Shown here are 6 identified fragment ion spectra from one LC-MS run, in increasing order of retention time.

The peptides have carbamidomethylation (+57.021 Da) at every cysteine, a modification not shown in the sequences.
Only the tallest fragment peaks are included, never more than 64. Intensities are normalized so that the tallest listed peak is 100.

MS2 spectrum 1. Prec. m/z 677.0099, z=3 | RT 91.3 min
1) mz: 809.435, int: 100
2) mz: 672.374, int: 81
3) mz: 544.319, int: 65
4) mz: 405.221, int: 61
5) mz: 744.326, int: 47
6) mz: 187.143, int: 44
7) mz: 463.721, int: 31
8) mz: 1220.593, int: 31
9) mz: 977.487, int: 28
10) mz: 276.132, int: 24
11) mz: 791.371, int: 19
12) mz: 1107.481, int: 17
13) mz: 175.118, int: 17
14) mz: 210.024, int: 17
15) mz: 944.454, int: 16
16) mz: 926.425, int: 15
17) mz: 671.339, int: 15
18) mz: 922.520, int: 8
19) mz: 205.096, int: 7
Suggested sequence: RDNSAAEVTYLHQGIAQR (confidence 0.90)
Monoisotopic mass: 2028.0137 Da
Bonds covered: 6 of 17
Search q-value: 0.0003
Peak annotations:
1) mz: 809.435, int: 100 (y(7)+)
2) mz: 672.374, int: 81 (y(6)+)
3) mz: 544.319, int: 65 (y(5)+)
4) mz: 405.221, int: 61 (y(7)++)
5) mz: 744.326, int: 47 (b(7)+)
6) mz: 187.143, int: 44 (unknown)
7) mz: 463.721, int: 31 (b(9)-H2O++)
8) mz: 1220.593, int: 31 (b(11)+)
9) mz: 977.487, int: 28 (unknown)
10) mz: 276.132, int: 24 (unknown)
11) mz: 791.371, int: 19 (unknown)
12) mz: 1107.481, int: 17 (unknown)
13) mz: 175.118, int: 17 (y(1)+)
14) mz: 210.024, int: 17 (unknown)
15) mz: 944.454, int: 16 (unknown)
16) mz: 926.425, int: 15 (b(9)-H2O+)
17) mz: 671.339, int: 15 (p-NH3+++)
18) mz: 922.520, int: 8 (y(8)+)
19) mz: 205.096, int: 7 (unknown)

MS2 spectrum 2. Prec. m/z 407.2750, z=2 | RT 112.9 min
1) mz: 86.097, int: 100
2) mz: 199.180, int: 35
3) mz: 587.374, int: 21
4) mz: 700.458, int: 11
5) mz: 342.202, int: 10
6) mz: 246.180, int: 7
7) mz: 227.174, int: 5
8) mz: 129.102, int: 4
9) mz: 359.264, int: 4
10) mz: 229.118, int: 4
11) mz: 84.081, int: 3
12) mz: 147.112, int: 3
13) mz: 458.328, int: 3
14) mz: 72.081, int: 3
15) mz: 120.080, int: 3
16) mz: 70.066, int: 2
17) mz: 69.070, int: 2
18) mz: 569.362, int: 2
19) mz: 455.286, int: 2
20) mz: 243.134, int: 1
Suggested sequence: IIEVLVK (confidence 0.99)
Monoisotopic mass: 812.5371 Da
Bonds covered: 6 of 6
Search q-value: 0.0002
Peak annotations:
1) mz: 86.097, int: 100 (L/I immonium)
2) mz: 199.180, int: 35 (a(2)+)
3) mz: 587.374, int: 21 (y(5)+)
4) mz: 700.458, int: 11 (y(6)+)
5) mz: 342.202, int: 10 (int(IEV))
6) mz: 246.180, int: 7 (y(2)+)
7) mz: 227.174, int: 5 (b(2)+)
8) mz: 129.102, int: 4 (y(1)-H2O+)
9) mz: 359.264, int: 4 (y(3)+)
10) mz: 229.118, int: 4 (int(EV))
11) mz: 84.081, int: 3 (K-NH3 immonium)
12) mz: 147.112, int: 3 (y(1)+)
13) mz: 458.328, int: 3 (y(4)+)
14) mz: 72.081, int: 3 (V immonium)
15) mz: 120.080, int: 3 (unknown)
16) mz: 70.066, int: 2 (unknown)
17) mz: 69.070, int: 2 (unknown)
18) mz: 569.362, int: 2 (y(5)-H2O+)
19) mz: 455.286, int: 2 (b(4)+)
20) mz: 243.134, int: 1 (int(IE))

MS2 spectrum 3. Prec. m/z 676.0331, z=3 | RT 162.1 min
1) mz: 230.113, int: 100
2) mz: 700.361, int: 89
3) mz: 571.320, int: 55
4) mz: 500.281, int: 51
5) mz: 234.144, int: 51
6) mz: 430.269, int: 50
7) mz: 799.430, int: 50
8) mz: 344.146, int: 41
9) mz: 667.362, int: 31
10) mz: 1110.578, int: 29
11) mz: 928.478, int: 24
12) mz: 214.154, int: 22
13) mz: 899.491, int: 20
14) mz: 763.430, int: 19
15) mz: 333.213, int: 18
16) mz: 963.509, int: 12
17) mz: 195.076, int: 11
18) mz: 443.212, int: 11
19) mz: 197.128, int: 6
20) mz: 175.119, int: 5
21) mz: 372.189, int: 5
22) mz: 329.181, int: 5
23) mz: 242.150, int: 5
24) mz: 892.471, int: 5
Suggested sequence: TQVTVKELAQEVEAPVER (confidence 0.90)
Monoisotopic mass: 2025.0742 Da
Bonds covered: 8 of 17
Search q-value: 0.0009
Peak annotations:
1) mz: 230.113, int: 100 (b(2)+)
2) mz: 700.361, int: 89 (y(6)+)
3) mz: 571.320, int: 55 (y(5)+)
4) mz: 500.281, int: 51 (y(4)+)
5) mz: 234.144, int: 51 (unknown)
6) mz: 430.269, int: 50 (unknown)
7) mz: 799.430, int: 50 (y(7)+)
8) mz: 344.146, int: 41 (unknown)
9) mz: 667.362, int: 31 (unknown)
10) mz: 1110.578, int: 29 (unknown)
11) mz: 928.478, int: 24 (y(8)+)
12) mz: 214.154, int: 22 (unknown)
13) mz: 899.491, int: 20 (unknown)
14) mz: 763.430, int: 19 (unknown)
15) mz: 333.213, int: 18 (unknown)
16) mz: 963.509, int: 12 (unknown)
17) mz: 195.076, int: 11 (unknown)
18) mz: 443.212, int: 11 (unknown)
19) mz: 197.128, int: 6 (int(PV))
20) mz: 175.119, int: 5 (y(1)+)
21) mz: 372.189, int: 5 (unknown)
22) mz: 329.181, int: 5 (b(3)+)
23) mz: 242.150, int: 5 (unknown)
24) mz: 892.471, int: 5 (unknown)

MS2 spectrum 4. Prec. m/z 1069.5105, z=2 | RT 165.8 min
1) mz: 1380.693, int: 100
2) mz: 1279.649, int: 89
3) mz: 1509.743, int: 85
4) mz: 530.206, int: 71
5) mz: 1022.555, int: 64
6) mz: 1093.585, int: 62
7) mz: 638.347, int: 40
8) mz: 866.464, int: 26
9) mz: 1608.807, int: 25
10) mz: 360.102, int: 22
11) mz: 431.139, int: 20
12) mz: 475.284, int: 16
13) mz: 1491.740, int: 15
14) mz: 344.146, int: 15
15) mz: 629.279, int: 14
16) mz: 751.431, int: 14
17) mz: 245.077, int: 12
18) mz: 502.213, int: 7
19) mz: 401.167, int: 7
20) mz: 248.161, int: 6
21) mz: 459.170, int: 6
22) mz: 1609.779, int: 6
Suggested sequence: VADDEVETGEAGVDIYNLTK (confidence 0.99)
Monoisotopic mass: 2137.0063 Da
Bonds covered: 12 of 19
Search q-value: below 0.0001
Peak annotations:
1) mz: 1380.693, int: 100 (y(13)+)
2) mz: 1279.649, int: 89 (y(12)+)
3) mz: 1509.743, int: 85 (y(14)+)
4) mz: 530.206, int: 71 (b(5)+)
5) mz: 1022.555, int: 64 (y(9)+)
6) mz: 1093.585, int: 62 (y(10)+)
7) mz: 638.347, int: 40 (y(5)+)
8) mz: 866.464, int: 26 (y(7)+)
9) mz: 1608.807, int: 25 (y(15)+)
10) mz: 360.102, int: 22 (int(DDE))
11) mz: 431.139, int: 20 (int(ADDE))
12) mz: 475.284, int: 16 (y(4)+)
13) mz: 1491.740, int: 15 (y(14)-H2O+)
14) mz: 344.146, int: 15 (int(DEV))
15) mz: 629.279, int: 14 (b(6)+)
16) mz: 751.431, int: 14 (y(6)+)
17) mz: 245.077, int: 12 (int(DE))
18) mz: 502.213, int: 7 (a(5)+)
19) mz: 401.167, int: 7 (b(4)+)
20) mz: 248.161, int: 6 (y(2)+)
21) mz: 459.170, int: 6 (int(DDEV))
22) mz: 1609.779, int: 6 (unknown)

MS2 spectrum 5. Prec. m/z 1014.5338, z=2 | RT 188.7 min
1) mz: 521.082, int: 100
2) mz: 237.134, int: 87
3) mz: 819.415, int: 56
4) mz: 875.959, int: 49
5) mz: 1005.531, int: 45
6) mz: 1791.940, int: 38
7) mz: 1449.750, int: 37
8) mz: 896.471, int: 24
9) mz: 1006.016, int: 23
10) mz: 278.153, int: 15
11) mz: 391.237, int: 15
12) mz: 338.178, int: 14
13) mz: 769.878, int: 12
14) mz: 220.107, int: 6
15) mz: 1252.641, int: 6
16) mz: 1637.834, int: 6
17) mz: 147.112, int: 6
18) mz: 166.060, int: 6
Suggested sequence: VHTQLSDEMIRDIVLMK (confidence 0.90)
Monoisotopic mass: 2027.0544 Da
Bonds covered: 7 of 16
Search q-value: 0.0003
Peak annotations:
1) mz: 521.082, int: 100 (unknown)
2) mz: 237.134, int: 87 (b(2)+)
3) mz: 819.415, int: 56 (b(14)++)
4) mz: 875.959, int: 49 (b(15)++)
5) mz: 1005.531, int: 45 (p-H2O++)
6) mz: 1791.940, int: 38 (y(15)+)
7) mz: 1449.750, int: 37 (y(12)+)
8) mz: 896.471, int: 24 (y(15)++)
9) mz: 1006.016, int: 23 (p-NH3++)
10) mz: 278.153, int: 15 (y(2)+)
11) mz: 391.237, int: 15 (y(3)+)
12) mz: 338.178, int: 14 (b(3)+)
13) mz: 769.878, int: 12 (b(13)++)
14) mz: 220.107, int: 6 (unknown)
15) mz: 1252.641, int: 6 (unknown)
16) mz: 1637.834, int: 6 (b(14)+)
17) mz: 147.112, int: 6 (y(1)+)
18) mz: 166.060, int: 6 (unknown)

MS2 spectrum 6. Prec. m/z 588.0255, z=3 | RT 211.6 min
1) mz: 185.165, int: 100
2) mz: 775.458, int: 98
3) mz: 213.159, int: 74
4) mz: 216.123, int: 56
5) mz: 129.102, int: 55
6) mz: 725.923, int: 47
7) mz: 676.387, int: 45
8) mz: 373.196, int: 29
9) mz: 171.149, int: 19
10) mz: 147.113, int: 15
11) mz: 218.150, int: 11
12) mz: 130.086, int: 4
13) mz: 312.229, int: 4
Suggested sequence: LVVVGYLRLPVSFTAK (confidence 0.90)
Monoisotopic mass: 1761.0553 Da
Bonds covered: 5 of 15
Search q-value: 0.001
Peak annotations:
1) mz: 185.165, int: 100 (a(2)+)
2) mz: 775.458, int: 98 (y(14)++)
3) mz: 213.159, int: 74 (b(2)+)
4) mz: 216.123, int: 56 (unknown)
5) mz: 129.102, int: 55 (y(1)-H2O+)
6) mz: 725.923, int: 47 (y(13)++)
7) mz: 676.387, int: 45 (y(12)++)
8) mz: 373.196, int: 29 (unknown)
9) mz: 171.149, int: 19 (unknown)
10) mz: 147.113, int: 15 (y(1)+)
11) mz: 218.150, int: 11 (y(2)+)
12) mz: 130.086, int: 4 (y(1)-NH3+)
13) mz: 312.229, int: 4 (b(3)+)

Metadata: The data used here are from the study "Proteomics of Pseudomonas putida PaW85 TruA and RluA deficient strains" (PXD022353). The analysed material came from Pseudomonas putida KT2440. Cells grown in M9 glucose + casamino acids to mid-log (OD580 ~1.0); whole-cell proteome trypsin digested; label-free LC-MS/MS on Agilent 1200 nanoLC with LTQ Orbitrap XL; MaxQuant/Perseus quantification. Conditions of this sample: strain: PaW85 (KT2440 isogenic); material: whole cells; genotype: rluA deletion; medium: M9 glucose + casamino acids; time: mid-log phase. Proteins were proteolysed with trypsin. MS instrument: LTQ Orbitrap XL.